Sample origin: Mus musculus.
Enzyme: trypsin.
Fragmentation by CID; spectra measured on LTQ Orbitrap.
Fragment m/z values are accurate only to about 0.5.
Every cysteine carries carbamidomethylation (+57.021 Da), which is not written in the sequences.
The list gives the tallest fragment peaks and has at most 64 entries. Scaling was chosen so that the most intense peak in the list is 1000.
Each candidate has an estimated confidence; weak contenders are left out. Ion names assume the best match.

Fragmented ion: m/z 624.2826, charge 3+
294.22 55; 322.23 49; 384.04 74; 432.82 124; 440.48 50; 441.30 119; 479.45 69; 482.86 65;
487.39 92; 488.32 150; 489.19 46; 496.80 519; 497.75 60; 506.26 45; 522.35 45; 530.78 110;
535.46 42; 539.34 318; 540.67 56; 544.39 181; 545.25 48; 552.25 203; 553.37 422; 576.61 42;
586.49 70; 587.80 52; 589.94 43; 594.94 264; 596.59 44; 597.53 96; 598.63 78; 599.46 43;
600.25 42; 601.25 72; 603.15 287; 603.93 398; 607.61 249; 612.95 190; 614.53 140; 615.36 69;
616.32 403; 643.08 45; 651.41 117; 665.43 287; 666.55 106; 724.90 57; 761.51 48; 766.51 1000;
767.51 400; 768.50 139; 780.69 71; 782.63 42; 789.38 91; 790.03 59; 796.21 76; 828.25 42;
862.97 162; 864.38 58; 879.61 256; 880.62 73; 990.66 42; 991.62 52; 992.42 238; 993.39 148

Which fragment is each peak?
294.22 = y2 +FK | 552.25 = y4 +EE | 665.43 = y5 +L | 766.51 = y6 +T | 879.61 = y7 +I | 440.48 = y7++ | 506.26 = b4 | 864.38 = b7 +KDD | 432.82 = b7++ | 992.42 = b8 +Q | 496.80 = b8++ | 553.37 = b9++ +I | 603.93 = b10++ +T | 724.90 = b12++ +LE | 789.38 = b13++ +E | 616.32 = b5-H2O | 544.39 = b9-H2O++ | 594.94 = b10-H2O++ | 651.41 = b11-H2O++ | 666.55 = y5 isotope | 767.51 = y6 isotope | 880.62 = y7 isotope | 993.39 = b8 isotope

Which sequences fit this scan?
M[Oxidation]DQDKDDQITLEEFK
Assignment confidence: 99%
Not ruled out: -

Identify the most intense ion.
The ion at m/z 766.51 is y6, corresponding to the last 6 residues (TLEEFK), charge 1+.

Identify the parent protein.
Hippocalcin-like protein 4 (Hpcal4, Q8BGZ1), residues 158 to 172.